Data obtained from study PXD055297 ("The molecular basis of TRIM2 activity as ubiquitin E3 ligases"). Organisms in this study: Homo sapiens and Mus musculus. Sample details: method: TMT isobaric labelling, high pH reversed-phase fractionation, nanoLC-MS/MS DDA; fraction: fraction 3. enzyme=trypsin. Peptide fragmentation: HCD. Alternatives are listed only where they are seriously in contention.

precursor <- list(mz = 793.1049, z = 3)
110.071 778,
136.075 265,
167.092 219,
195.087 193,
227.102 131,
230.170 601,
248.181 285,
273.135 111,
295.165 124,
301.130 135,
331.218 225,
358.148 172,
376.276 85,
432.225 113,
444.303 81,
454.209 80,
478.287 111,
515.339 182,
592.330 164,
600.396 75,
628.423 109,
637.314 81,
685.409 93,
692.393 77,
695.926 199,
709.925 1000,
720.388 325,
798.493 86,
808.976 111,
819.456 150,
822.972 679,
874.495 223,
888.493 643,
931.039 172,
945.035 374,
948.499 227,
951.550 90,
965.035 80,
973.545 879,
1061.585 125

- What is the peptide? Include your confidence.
  (tmt)-TFNQVEIK(tmt)PEMIGHYL
How sure: high, 99%

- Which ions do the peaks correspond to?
  295.165 is y(2) | 432.225 is y(3) | 331.218 is b(1) | 478.287 is b(2) | 592.330 is b(3) | 720.388 is b(4) | 819.456 is b(5) | 948.499 is b(6) | 1061.585 is b(7) | 709.925 is b(8)++ | 822.972 is b(10)++ | 888.493 is b(11)++ | 945.035 is b(12)++ | 973.545 is b(13)++ | 965.035 is b(13)-NH3++ | 692.393 is a(4) | 167.092 is int. GH-CO | 195.087 is int. GH | 227.102 is int. PE | 273.135 is int. HY-CO | 301.130 is int. HY | 600.396 is int. EIK(tmt) | 110.071 is imm H | 136.075 is imm Y | 230.170 is tag ion

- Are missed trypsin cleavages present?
  It has none.

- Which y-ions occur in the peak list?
  y2 and y3.

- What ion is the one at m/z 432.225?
  It is y(3) at m/z 432.225: the last 3 residues (HYL), charge 1+.

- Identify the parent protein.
  Small ribosomal subunit protein uS19 (RPS15, P62841, Homo sapiens), residues 101 to 116 (other genes whose proteins hold it: 1).